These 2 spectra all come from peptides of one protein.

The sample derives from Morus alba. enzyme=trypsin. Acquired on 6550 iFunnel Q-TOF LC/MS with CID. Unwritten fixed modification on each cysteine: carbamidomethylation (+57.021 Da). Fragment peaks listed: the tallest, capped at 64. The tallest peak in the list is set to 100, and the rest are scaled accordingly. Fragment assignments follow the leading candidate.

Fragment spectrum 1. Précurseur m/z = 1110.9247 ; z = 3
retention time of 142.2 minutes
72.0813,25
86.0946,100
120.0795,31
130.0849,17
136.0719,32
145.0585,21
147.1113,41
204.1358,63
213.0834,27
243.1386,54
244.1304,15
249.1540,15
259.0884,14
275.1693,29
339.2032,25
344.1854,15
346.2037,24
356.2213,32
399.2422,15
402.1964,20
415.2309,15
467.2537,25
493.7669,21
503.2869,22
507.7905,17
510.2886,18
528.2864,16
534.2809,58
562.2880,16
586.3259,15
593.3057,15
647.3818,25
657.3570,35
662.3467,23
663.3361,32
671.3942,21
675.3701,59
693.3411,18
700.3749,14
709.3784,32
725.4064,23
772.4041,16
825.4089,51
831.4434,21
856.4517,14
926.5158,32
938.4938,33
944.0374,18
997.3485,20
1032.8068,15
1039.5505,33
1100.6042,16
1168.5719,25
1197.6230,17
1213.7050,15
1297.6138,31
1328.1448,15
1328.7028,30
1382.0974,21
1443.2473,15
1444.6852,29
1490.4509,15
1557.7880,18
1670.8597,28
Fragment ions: {"y1": 147.1113, "y2": 204.1358, "y3": 275.1693, "y4": 346.2037, "y6": 534.2809, "y7": 662.3467, "y8": 825.4089, "y9": 938.4938, "y10": 1039.5505, "y11": 1168.5719, "y12": 1297.6138, "y13": 1444.6852, "y14": 1557.7880, "y15": 1670.8597, "y25 2+": 1328.7028, "b2": 243.1386, "b3": 356.2213, "b4": 503.2869, "b6": 675.3701, "y1-NH3": 130.0849, "b5-H2O": 586.3259, "b6-H2O": 657.3570, "internal-SGV": 244.1304, "internal-PGAL": 339.2032, "imm. V": 72.0813, "imm. L/I": 86.0946, "imm. F": 120.0795}
Top hit: ELLFTAPGALQYLSGVILFEETLYQSTAAGK [near certain]

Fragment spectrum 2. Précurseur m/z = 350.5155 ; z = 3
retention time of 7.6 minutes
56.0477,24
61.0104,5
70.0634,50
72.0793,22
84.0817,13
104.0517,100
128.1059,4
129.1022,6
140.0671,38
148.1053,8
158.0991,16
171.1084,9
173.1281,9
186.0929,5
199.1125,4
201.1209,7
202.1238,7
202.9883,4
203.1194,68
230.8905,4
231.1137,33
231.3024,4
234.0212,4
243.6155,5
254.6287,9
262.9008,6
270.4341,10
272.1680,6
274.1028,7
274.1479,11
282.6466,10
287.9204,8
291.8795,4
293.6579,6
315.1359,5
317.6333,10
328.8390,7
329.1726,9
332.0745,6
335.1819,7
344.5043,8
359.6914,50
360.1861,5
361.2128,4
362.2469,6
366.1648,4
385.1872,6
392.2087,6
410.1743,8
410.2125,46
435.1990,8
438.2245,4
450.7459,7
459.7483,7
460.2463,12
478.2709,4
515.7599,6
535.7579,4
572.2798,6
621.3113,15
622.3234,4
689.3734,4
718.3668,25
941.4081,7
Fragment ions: {"y3": 362.2469, "y6": 621.3113, "y7": 718.3668, "y7 2+": 359.6914, "y8 2+": 410.2125, "y9 2+": 459.7483, "b2": 231.1137, "y1-H2O": 129.1022, "y4-NH3": 460.2463, "y9-H2O 2+": 450.7459, "a2": 203.1194, "prec-H2O 3+": 344.5043, "internal-VT-CO": 173.1281, "internal-VT": 201.1209, "imm. P": 70.0634, "imm. V": 72.0793, "imm. K-NH3": 84.0817, "imm. M": 104.0517}
Top hit: MVTPGSDSKK [very likely]

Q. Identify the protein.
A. Fructose-bisphosphate aldolase (L484_013808, W9QQH1, Morus notabilis).

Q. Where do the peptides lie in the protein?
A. ELLFTAPGALQYLSGVILFEETLYQSTAAGK (57-87), MVTPGSDSKK (228-237).

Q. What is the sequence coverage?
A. Coverage by residue: 41 of 358 (11%).